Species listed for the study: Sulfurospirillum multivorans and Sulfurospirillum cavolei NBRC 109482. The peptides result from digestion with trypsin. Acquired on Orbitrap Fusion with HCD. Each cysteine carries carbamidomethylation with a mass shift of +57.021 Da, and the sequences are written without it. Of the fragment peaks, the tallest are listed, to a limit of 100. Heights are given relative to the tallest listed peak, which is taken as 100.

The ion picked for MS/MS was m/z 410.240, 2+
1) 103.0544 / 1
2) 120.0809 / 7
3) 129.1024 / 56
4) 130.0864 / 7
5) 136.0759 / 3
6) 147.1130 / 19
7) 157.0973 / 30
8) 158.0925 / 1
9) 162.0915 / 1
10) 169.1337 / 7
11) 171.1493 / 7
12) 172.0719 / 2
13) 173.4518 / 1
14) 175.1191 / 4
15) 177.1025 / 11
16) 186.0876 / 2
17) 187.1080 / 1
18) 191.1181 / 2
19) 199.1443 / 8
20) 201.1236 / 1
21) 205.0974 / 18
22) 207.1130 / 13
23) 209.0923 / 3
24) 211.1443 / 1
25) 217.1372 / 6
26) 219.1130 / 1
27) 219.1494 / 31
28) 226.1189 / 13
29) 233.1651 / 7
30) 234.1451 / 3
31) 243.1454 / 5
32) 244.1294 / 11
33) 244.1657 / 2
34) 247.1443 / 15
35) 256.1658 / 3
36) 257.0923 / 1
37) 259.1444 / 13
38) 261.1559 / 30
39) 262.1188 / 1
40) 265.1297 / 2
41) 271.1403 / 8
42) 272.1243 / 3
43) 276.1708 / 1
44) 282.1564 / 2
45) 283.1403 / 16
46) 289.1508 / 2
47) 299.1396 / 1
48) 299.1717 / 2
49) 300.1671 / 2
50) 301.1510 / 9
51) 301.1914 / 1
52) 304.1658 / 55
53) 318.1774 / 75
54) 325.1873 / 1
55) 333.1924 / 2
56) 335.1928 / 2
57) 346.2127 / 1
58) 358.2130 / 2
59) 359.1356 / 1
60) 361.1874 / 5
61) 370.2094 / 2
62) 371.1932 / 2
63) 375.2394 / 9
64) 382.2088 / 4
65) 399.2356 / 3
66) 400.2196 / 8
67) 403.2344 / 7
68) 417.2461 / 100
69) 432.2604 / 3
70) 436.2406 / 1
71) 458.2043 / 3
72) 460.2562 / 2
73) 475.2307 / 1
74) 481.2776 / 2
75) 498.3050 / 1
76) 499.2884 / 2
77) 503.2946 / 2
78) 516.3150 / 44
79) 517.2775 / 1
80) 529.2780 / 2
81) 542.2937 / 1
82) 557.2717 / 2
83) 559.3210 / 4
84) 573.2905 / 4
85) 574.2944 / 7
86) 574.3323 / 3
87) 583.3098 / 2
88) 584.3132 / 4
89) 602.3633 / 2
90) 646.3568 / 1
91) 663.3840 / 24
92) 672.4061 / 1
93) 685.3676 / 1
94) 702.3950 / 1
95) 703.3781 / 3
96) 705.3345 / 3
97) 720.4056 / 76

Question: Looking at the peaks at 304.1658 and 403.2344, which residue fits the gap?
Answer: For a gap of 99.0686, the match is valine (V), with residue mass 99.0684.

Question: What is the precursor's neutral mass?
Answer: From (m/z − 1.00728) × 2 we get 818.465 Da.

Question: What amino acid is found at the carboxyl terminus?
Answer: K, lysine.

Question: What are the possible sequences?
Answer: VGFVVGNK
Reliability: high, 99%
Next best: -

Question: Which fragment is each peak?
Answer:
ion	m/z
imm(F)	120.0809
a2	129.1024
y1-NH3	130.0864
y1	147.1130
b2	157.0973
internal-VV-CO	171.1493
internal-GN	172.0719
internal-GF-CO	177.1025
internal-VV	199.1443
internal-GF	205.0974
internal-FV-CO	219.1494
y2-H2O	243.1454
y2-NH3	244.1294
internal-FV	247.1443
internal-VVG	256.1658
y2	261.1559
internal-VGN	271.1403
a3	276.1708
y3-H2O	300.1671
y3-NH3	301.1510
b3	304.1658
y3	318.1774
internal-FVV	346.2127
internal-VVGN	370.2094
a4	375.2394
y4-H2O	399.2356
y4-NH3	400.2196
b4	403.2344
y4	417.2461
y5-NH3	499.2884
y5	516.3150
b6	559.3210
y6-NH3	646.3568
y6	663.3840
y7-NH3	703.3781
y7	720.4056

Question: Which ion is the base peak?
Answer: Assignment for m/z 417.2461: y4, i.e. the last 4 residues (VGNK), charge 1+.